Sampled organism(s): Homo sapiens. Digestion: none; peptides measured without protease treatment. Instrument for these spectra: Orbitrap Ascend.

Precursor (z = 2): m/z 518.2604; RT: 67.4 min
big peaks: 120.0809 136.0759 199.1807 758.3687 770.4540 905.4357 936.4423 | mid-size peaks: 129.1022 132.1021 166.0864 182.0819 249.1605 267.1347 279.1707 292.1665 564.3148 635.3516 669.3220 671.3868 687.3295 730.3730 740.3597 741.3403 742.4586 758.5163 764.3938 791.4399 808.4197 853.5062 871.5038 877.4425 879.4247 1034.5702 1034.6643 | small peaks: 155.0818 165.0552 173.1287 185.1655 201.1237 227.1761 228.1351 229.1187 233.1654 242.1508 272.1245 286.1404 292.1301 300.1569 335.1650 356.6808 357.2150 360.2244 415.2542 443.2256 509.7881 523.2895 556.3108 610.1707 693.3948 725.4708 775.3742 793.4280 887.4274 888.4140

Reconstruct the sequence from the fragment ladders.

The precursor, m/z 518.2604 with charge state 2+, has neutral mass 1034.506 Da.

y series (read from the C-terminus; start 19.018, water plus a proton):
y1 132.1021: +113.0843 = L/I
y ion 564.3148: +432.2127 = a gap, not read here
y ion 635.3516: +71.0368 = A
y ion 764.3938: +129.0422 = E
y ion 879.4247: +115.0309 = D
y ion 936.4423: +57.0176 = G
MH+ - last y ion: 99.07 = V

Series: b; read from: N-terminus; start: a proton (1.007):
b ion 272.1245: +271.1172 = a gap, perhaps D + R
b ion 775.3742: +503.2497 = a gap, not read here
(MH+ - H2O) less the final b ion: 242.13 = a gap, perhaps E + L/I, or K + N

Between the cleavages of b 775.3742 and y 564.3148, by the precursor mass: 303.17 = a gap, perhaps F + R
Between the cleavages of b 775.3742 and y 132.1021, by the precursor mass: 129.04 = E

So far the sequence reads VGDEA<gap 303.17>EL, with masses in place of the unread parts. Leu and Ile weigh the same, so both are written L.

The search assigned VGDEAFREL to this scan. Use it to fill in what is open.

Gap 303.17 -> FR (303.170)
Calculated mass 1034.503 Da; observed 1034.506 Da.

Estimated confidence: 99%
Fragment assignments: 120.0809 [imm. F], 129.1022 [a2], 132.1021 [y1], 272.1245 [b3], 564.3148 [y4], 635.3516 [y5], 764.3938 [y6], 775.3742 [b7], 879.4247 [y7], 936.4423 [y8]